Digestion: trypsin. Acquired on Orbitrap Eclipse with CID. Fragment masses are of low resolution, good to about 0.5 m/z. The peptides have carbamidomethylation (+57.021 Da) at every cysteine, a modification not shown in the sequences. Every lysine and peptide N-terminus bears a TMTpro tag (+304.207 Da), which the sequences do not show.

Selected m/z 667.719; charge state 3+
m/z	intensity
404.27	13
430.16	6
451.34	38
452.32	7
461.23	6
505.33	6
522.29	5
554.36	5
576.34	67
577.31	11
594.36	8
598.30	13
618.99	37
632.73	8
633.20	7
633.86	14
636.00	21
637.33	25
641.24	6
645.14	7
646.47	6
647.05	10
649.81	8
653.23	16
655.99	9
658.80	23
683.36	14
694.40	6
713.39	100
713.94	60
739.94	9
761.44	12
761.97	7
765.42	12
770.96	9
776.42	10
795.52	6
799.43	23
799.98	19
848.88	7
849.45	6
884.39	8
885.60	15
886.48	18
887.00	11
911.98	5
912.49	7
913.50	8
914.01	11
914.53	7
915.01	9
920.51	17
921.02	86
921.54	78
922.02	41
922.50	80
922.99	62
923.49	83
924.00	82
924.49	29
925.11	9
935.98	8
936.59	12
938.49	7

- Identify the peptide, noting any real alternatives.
  VGDKVEVWFTGR
Est. probability: 99%

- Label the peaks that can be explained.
    404.27 b1
  461.23 b2
  554.36 b5²⁺
  576.34 b3
  577.31 b3 13C
  618.99 b6²⁺
  713.39 y9²⁺
  761.44 b8²⁺
  765.42 y6
  770.96 y10²⁺
  799.43 y11²⁺
  885.60 b10²⁺
  914.01 b11²⁺

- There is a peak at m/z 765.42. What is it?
  That peak, m/z 765.42, is y6: the last 6 residues (VWFTGR), charge 1+.